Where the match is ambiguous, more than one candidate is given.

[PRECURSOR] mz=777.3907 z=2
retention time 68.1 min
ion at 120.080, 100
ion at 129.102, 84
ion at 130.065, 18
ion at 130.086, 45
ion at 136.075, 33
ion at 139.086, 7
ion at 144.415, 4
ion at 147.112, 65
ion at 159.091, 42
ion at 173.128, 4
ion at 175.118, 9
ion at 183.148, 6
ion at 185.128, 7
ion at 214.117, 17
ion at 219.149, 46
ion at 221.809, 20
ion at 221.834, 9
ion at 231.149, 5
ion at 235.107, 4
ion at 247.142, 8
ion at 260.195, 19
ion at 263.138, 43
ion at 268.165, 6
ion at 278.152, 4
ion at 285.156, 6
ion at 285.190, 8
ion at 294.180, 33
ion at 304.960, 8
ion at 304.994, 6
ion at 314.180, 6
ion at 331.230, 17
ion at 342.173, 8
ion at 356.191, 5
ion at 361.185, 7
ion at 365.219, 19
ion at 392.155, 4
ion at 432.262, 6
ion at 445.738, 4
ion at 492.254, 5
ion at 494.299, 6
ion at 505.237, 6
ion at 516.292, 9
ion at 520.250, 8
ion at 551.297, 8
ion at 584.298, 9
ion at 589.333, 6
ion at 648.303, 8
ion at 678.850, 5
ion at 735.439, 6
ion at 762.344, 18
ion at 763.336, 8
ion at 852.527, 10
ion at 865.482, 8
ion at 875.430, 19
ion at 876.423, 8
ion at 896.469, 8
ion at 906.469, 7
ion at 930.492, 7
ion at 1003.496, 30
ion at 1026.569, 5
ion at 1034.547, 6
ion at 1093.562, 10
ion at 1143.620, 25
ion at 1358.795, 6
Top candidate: [-17.0265]-QLASHQNIQWAFK, 0.99
Precursor mass error: -7.6 ppm | Bonds covered: 8 of 12 | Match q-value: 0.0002 | Order not fixed by the main ion series: Q1-H5
What each peak is:
| m/z | ion |
|---|---|
| 120.080 | imm(F) |
| 129.102 | y1-H2O |
| 130.086 | y1-NH3 |
| 147.112 | y1 |
| 159.091 | imm(W) |
| 185.128 | LA internal |
| 268.165 | a3 |
| 278.152 | b3-H2O |
| 294.180 | y2 |
| 356.191 | QNI internal |
| 365.219 | y3 |
| 492.254 | a5 |
| 520.250 | b5 |
| 551.297 | y4 |
| 648.303 | b6 |
| 762.344 | b7 |
| 875.430 | b8 |
| 906.469 | y7 |
| 1003.496 | b9 |
| 1034.547 | y8 |

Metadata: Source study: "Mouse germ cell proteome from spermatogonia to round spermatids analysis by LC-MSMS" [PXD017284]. The origin of the sample is Mus musculus. Conditions of this sample: material: male germ cells; fraction: fraction 5. Proteins were proteolysed with trypsin. Instrument: Q Exactive HF (fragmentation by HCD).